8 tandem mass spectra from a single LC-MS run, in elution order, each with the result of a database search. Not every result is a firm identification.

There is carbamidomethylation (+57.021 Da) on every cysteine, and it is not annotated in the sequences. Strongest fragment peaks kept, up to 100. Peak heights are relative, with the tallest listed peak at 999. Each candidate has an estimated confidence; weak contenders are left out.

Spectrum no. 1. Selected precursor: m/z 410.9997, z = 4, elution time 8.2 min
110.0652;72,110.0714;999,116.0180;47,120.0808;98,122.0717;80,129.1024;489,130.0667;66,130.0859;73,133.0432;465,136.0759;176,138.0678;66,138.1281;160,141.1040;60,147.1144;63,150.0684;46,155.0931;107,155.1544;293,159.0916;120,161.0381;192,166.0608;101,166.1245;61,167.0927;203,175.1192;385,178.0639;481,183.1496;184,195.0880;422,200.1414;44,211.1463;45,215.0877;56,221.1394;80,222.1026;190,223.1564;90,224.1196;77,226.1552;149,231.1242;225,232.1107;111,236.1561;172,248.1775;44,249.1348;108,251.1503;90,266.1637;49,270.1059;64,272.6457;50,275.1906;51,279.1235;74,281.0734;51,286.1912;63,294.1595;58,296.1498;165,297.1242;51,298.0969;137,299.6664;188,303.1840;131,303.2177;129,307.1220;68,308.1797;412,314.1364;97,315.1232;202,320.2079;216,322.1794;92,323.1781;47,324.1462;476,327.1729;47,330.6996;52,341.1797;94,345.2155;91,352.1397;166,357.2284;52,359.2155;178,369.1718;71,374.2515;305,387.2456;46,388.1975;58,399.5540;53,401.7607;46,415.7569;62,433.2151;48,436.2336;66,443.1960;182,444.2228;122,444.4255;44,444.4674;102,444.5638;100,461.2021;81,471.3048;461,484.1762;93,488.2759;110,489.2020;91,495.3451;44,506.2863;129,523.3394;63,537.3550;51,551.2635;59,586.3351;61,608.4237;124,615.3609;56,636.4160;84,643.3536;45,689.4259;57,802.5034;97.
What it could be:
1) GHVGRPLLPKDPAKR	0.99
Calculated mass: 1639.9634 Da
Identified fragments:
ion	m/z
immonium H	110.0714
a2	167.0927
y1	175.1192
b2	195.0880
y4^2	236.1561
a3	266.1637
y2-NH3	286.1912
b3	294.1595
y2	303.2177
y3-NH3	357.2284
b7^2	359.2155
y3	374.2515
b8^2	415.7569
y4	471.3048
y5	586.3351

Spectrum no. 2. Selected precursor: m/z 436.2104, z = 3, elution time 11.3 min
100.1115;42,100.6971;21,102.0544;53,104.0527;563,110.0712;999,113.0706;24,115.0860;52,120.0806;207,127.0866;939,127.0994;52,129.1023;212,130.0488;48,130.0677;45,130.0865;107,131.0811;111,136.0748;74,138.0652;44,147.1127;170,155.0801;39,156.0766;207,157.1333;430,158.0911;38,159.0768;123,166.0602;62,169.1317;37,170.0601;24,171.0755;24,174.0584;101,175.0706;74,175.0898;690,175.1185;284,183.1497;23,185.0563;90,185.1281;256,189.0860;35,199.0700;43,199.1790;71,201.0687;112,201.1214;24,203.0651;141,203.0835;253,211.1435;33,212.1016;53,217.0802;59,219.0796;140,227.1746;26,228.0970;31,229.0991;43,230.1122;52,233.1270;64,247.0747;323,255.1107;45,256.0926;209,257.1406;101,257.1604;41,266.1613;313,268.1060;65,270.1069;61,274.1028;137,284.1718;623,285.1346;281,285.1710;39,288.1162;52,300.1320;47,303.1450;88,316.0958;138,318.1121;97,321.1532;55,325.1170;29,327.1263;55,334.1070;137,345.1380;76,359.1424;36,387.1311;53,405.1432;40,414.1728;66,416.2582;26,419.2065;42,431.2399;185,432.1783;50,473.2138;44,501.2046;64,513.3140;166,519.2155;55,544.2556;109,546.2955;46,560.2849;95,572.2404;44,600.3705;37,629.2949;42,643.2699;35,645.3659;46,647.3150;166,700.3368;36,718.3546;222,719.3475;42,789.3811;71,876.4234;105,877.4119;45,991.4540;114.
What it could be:
1) IAMDSAASEFHK	0.99
Calculated mass: 1305.6023 Da
Identified fragments:
ion	m/z
immonium E	102.0544
immonium M	104.0527
immonium H	110.0712
immonium F	120.0806
y1-H2O	129.1023
y1-NH3	130.0865
y1	147.1127
a2	157.1333
b2	185.1281
SAA-H2O internal	212.1016
SAA internal	230.1122
DSA-H2O internal	256.0926
y2-H2O	266.1613
DSA internal	274.1028
y2	284.1718
MDS-H2O internal	316.0958
AMD internal	318.1121
MDS internal	334.1070
DSAA internal	345.1380
AMDS internal	405.1432
y3	431.2399
y4	560.2849
y5-H2O	629.2949
y5	647.3150
y6-H2O	700.3368
y6	718.3546
y7	789.3811
y8	876.4234
y9	991.4540

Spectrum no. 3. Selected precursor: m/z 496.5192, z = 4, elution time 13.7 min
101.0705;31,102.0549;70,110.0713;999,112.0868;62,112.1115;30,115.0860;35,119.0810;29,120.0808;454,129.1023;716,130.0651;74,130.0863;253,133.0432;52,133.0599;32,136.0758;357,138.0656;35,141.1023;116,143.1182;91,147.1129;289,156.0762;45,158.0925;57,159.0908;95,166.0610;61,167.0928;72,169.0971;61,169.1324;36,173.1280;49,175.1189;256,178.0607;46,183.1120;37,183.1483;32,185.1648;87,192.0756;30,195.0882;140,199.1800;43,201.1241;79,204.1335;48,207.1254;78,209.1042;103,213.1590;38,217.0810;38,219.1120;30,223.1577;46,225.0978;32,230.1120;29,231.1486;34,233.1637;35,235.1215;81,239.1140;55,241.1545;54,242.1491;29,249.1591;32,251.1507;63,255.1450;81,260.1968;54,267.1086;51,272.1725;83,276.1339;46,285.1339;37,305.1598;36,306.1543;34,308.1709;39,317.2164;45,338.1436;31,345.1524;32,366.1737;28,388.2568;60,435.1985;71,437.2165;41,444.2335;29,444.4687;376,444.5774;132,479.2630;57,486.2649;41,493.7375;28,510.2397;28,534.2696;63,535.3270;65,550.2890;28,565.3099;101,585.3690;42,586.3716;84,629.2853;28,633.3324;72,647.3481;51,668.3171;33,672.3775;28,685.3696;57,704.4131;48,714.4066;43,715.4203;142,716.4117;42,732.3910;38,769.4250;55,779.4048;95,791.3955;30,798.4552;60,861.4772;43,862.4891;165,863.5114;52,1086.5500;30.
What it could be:
1) IPAHEVLHSETPHFAGLK	0.99
Calculated mass: 1982.0374 Da
Identified fragments:
ion	m/z
immonium E	102.0549
immonium H	110.0713
immonium F	120.0808
y1-H2O	129.1023
y1-NH3	130.0863
y1	147.1129
a2	183.1483
AGL internal	242.1491
y2	260.1968
FAG internal	276.1339
PAH internal	306.1543
y3	317.2164
AHE internal	338.1436
HEV internal	366.1737
y4	388.2568
PAHE internal	435.1985
AHEV internal	437.2165
y13^3	479.2630
PAHEV internal	534.2696
y5	535.3270
b6	647.3481
y6	672.3775
y7	769.4250
y10	1086.5500

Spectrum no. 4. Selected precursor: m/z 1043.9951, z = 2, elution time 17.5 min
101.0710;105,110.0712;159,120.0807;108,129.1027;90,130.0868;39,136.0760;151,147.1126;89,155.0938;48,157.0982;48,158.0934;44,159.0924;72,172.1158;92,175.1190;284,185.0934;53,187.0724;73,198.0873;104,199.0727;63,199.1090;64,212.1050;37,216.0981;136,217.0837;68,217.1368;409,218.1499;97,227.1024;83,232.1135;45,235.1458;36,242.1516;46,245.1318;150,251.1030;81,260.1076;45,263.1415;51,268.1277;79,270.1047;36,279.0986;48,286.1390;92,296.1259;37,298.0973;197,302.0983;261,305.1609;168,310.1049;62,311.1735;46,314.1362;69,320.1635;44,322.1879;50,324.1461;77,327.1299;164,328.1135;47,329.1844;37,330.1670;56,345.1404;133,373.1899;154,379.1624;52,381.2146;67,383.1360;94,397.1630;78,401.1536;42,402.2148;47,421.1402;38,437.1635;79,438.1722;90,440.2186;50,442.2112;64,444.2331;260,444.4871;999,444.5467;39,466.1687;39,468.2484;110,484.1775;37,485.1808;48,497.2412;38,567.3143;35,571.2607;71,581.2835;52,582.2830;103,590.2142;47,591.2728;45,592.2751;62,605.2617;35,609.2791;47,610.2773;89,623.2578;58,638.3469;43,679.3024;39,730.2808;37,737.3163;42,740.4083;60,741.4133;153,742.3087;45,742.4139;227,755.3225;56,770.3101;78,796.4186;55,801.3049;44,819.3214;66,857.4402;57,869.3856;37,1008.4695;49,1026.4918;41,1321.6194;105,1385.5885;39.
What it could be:
1) MIQSELPESM(ox)EGTAVSYAK	0.98
Calculated mass: 2085.9599 Da
Identified fragments:
ion	m/z
immonium Q	101.0710
y1-H2O	129.1027
y1-NH3	130.0868
immonium Y	136.0760
y1	147.1126
a2	217.1368
y2	218.1499
b2	245.1318
b3	373.1899
y3	381.2146
b4-H2O	442.2112
y4	468.2484
y5	567.3143
y6	638.3469
y8	796.4186
y13-CH4SO	1321.6194

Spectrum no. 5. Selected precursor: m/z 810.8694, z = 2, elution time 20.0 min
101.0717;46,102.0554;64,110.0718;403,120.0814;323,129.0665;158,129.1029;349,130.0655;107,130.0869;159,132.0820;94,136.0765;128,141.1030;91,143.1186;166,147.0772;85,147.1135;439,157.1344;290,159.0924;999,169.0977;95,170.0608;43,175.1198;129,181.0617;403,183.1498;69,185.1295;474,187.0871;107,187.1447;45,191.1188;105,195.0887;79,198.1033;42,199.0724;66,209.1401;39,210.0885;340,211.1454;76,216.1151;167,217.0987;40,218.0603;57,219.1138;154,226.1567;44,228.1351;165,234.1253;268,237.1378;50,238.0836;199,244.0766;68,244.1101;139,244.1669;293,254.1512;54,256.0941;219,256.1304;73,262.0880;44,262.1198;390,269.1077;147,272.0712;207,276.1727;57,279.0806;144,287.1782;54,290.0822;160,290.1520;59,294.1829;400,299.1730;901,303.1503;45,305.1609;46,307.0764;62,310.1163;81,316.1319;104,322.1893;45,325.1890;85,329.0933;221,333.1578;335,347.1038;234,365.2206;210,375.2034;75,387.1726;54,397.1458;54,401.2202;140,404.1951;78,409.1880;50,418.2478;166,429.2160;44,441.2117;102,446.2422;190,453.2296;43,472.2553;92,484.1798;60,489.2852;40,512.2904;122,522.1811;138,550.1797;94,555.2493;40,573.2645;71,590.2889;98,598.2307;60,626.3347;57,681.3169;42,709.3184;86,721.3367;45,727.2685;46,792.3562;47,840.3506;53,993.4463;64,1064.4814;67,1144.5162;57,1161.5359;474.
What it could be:
1) ECGIPASNAMHMFR	0.99
Calculated mass: 1619.7007 Da
Identified fragments:
ion	m/z
a1	102.0554
immonium H	110.0718
immonium F	120.0814
y1	175.1198
a2	262.0880
b2-H2O	272.0712
b2	290.0822
y2-NH3	305.1609
y2	322.1893
b3-H2O	329.0933
b3	347.1038
y3	453.2296
y4-NH3	573.2645
y4	590.2889
y5	721.3367
y8	993.4463
y9	1064.4814
y10-NH3	1144.5162
y10	1161.5359

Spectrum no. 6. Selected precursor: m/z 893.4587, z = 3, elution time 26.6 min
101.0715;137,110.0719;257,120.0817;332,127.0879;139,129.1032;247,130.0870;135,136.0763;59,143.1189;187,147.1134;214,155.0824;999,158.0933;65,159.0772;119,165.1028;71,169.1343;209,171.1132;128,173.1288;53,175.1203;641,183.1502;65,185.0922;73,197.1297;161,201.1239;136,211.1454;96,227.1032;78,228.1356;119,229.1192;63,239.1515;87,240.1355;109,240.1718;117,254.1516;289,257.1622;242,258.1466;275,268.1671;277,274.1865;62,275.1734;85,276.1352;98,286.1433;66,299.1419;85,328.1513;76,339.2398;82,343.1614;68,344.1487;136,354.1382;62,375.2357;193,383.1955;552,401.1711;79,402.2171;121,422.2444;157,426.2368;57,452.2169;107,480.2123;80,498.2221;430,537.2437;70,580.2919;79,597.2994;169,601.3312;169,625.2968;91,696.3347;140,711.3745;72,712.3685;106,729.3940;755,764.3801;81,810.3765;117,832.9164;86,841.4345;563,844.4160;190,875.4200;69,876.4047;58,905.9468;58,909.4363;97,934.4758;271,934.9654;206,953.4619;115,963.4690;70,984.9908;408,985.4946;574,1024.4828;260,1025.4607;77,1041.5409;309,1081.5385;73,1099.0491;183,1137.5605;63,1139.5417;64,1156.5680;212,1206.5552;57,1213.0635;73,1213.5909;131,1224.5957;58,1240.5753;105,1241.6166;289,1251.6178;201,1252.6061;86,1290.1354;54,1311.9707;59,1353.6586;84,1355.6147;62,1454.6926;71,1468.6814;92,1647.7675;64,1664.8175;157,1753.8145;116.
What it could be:
1) VPGLDDITGEPLVQREDDQPETVR	0.99
Calculated mass: 2677.3195 Da
Identified fragments:
ion	m/z
immonium Q	101.0715
y1-NH3	158.0933
a2	169.1343
y1	175.1203
b2	197.1297
b3	254.1516
y2-NH3	257.1622
PGL internal	268.1671
y2	274.1865
GLD internal	286.1433
PET internal	328.1513
LDD internal	344.1487
y3	375.2357
PGLD internal	383.1955
GLDD internal	401.1711
PGLDD internal	498.2221
b6	597.2994
y5	601.3312
y6-H2O	711.3745
y6-NH3	712.3685
y6	729.3940
y14-NH3^2	832.9164
y14^2	841.4345
y7	844.4160
y15^2	905.9468
b17-NH3^2	909.4363
y16^2	934.4758
y17^2	984.9908
y17^2 isotope	985.4946
y18^2	1041.5409
y19^2	1099.0491
y20^2	1156.5680
y22^2	1241.6166
b23^2	1252.6061
y23^2	1290.1354
y11-NH3	1355.6147
y12-NH3	1454.6926
y14-NH3	1664.8175

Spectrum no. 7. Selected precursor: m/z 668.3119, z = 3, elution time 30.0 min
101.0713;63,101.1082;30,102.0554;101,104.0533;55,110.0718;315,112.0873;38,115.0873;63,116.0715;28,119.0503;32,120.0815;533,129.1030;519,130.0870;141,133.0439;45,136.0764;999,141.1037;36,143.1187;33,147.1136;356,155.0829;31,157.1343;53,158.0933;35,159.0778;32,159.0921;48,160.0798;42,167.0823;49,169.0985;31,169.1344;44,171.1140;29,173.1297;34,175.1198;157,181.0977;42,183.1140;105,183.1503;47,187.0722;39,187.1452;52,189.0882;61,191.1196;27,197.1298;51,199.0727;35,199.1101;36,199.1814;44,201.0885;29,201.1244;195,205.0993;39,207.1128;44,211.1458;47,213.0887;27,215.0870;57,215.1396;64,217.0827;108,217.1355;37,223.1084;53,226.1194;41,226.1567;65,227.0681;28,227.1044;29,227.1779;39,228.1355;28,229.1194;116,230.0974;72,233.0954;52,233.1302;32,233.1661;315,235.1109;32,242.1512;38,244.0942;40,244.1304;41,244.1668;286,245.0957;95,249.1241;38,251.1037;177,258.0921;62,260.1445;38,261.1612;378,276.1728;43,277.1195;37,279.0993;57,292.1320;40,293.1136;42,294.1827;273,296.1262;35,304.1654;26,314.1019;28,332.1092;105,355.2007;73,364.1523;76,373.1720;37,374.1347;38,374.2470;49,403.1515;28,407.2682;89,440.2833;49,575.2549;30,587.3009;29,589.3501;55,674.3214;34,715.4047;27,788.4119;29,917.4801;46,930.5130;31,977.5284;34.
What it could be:
1) LDYSEDAYEAMKDVEPK	0.90
Calculated mass: 2001.8877 Da
Identified fragments:
ion	m/z
immonium K	101.1082
immonium E	102.0554
immonium M	104.0533
y1-H2O	129.1030
y1-NH3	130.0870
immonium Y	136.0764
y1	147.1136
a2	201.1244
y2-H2O	226.1567
b2	229.1194
y2	244.1668
SED-H2O internal	314.1019
SED internal	332.1092
y3-H2O	355.2007
AYE internal	364.1523
y5	587.3009
y6	715.4047
y8	917.4801

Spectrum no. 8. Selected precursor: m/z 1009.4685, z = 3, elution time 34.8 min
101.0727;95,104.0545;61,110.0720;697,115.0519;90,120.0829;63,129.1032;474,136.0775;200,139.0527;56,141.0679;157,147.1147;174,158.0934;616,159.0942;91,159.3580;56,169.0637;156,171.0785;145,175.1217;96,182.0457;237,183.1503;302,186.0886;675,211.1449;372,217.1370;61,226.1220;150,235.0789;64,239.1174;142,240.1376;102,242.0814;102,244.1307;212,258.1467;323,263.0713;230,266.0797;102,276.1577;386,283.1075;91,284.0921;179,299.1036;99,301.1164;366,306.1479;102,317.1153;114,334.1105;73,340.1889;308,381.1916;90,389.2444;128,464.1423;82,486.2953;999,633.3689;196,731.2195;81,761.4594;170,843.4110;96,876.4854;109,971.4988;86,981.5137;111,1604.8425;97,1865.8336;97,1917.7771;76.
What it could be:
1) NADMSNDM(ox)QDDAVHTAAYALDKFPLEK	0.65
2) NADM(ox)SNDMQDDAVHTAAYALDKFPLEK	0.20
Same sequence; the site is what is uncertain.
Identified fragments for the leading candidate:
ion	m/z
immonium Q	101.0727
immonium M	104.0545
immonium H	110.0720
immonium F	120.0829
y1-H2O	129.1032
immonium Y	136.0775
y1	147.1147
a2	158.0934
b2-NH3	169.0637
PL-CO internal	183.1503
b2	186.0886
PL internal	211.1449
HT internal	239.1174
DK internal	244.1307
y2-H2O	258.1467
DM(ox) internal	263.0713
y2	276.1577
b3-H2O	283.1075
b3-NH3	284.0921
b3	301.1164
AAY internal	306.1479
DMS internal	334.1105
PLE internal	340.1889
HTAA internal	381.1916
y3	389.2444
y4	486.2953
y5	633.3689
y6	761.4594
y7	876.4854

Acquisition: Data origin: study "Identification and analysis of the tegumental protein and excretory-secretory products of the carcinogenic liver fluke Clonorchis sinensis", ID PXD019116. The study covers Rattus norvegicus and Clonorchis sinensis. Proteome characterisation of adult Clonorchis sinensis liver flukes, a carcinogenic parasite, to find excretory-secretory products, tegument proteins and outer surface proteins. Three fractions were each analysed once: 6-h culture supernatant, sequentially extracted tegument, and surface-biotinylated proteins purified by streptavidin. Proteins in urea lysis buffer were acetone precipitated, reduced, alkylated and trypsin digested, then desalted on Strata X SPE. NanoLC (EASY-nLC 1000, C18) coupled to an LTQ Orbitrap Elite, data-dependent top-20 HCD. The sample: time: adult stage. The digestion used trypsin. MS instrument: LTQ Orbitrap Elite.